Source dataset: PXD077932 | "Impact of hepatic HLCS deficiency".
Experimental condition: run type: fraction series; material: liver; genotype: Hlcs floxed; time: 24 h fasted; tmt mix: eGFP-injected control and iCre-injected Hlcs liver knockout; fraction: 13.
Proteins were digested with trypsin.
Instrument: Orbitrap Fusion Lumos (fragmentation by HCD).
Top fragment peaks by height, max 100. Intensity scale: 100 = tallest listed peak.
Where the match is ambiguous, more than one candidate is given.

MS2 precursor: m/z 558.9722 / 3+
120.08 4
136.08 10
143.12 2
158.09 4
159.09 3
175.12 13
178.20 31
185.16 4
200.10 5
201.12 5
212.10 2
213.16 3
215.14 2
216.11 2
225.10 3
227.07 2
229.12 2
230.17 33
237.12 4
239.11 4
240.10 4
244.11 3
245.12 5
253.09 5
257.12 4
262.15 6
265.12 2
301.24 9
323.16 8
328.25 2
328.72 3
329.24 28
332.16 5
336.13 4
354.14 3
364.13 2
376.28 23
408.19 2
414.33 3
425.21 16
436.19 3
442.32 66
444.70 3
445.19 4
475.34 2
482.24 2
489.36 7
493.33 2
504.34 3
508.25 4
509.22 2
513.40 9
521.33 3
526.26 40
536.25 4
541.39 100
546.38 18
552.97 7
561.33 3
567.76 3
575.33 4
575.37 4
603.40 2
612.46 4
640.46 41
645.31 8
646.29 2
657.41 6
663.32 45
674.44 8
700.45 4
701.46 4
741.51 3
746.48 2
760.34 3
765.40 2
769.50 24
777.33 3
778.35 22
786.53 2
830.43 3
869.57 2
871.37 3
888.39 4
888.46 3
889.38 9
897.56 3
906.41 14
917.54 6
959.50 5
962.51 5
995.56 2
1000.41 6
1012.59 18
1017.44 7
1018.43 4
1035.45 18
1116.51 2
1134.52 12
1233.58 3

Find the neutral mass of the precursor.
1673.895 Da, calculated as (m/z − 1.00728) × 3.

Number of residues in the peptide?
12 residues.

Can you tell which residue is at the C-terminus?
Arginine, i.e. R.

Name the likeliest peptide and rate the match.
[TMT6plex]-VLVVEQDHTYSR
P(correct): 0.99
Other contenders: nothing close

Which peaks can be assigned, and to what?
175.12 -> y1, 262.15 -> y2, 425.21 -> y3, 526.26 -> y4, 663.32 -> y5, 332.16 -> y5^2, 778.35 -> y6, 906.41 -> y7, 1035.45 -> y8, 1134.52 -> y9, 567.76 -> y9^2, 1233.58 -> y10, 329.24 -> b1, 442.32 -> b2, 541.39 -> b3, 640.46 -> b4, 769.50 -> b5, 897.56 -> b6, 1012.59 -> b7, 575.33 -> b8^2, 158.09 -> y1-17, 245.12 -> y2-17, 408.19 -> y3-17, 508.25 -> y4-18, 645.31 -> y5-18, 646.29 -> y5-17, 323.16 -> y5-18^2, 760.34 -> y6-18, 888.39 -> y7-18, 889.38 -> y7-17, 444.70 -> y7-18^2, 445.19 -> y7-17^2, 1017.44 -> y8-18, 1018.43 -> y8-17, 509.22 -> y8-18^2, 1116.51 -> y9-18, 995.56 -> b7-17, 301.24 -> a1, 414.33 -> a2, 513.40 -> a3, 612.46 -> a4, 741.51 -> a5, 869.57 -> a6, 552.97 -> precursor-18^3, 185.16 -> int(LV-28), 201.12 -> int(VE-28), 213.16 -> int(LV), 225.10 -> int(DH-28), 229.12 -> int(VE), 237.12 -> int(TY-28), 239.11 -> int(HT), 253.09 -> int(DH), 265.12 -> int(TY), 336.13 -> int(DHT-18), 354.14 -> int(DHT), 136.08 -> immonium Y, 230.17 -> cleaved tag

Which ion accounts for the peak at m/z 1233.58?
Ion: y10. m/z: 1233.58. Corresponds to the last 10 residues (VVEQDHTYSR), charge 1+.

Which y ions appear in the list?
y1, y2, y3, y4, y5, y6, y7, y8, y9 and y10.